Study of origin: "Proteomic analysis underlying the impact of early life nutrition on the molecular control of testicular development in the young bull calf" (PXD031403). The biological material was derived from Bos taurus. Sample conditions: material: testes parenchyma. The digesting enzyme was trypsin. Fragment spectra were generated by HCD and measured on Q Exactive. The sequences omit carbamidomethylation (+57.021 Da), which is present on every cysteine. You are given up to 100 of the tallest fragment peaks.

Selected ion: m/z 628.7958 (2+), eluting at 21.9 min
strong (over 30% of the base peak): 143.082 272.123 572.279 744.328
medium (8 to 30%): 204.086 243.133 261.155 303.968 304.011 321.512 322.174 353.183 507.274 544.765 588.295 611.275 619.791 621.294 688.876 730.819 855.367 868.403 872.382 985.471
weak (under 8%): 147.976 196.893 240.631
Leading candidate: AAELQGDPGGGER
Confidence: fairly confident, 90%
Formula: C50H81N17O21
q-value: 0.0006
Protein match: Rab11 family-interacting protein 5 (RAB11FIP5, E1BNE5)
Location: 683-695
Neutral mass: 1255.577 Da
Order not fixed by the main ion series: G6-D7, P8-R13
Fragment annotation: [(143.082, "b2"), (243.133, "internal EL"), (272.123, "b3"), (572.279, "y6"), (619.791, "precursor-H2O^2"), (744.328, "y8"), (855.367, "y9-NH3"), (872.382, "y9"), (985.471, "y10")]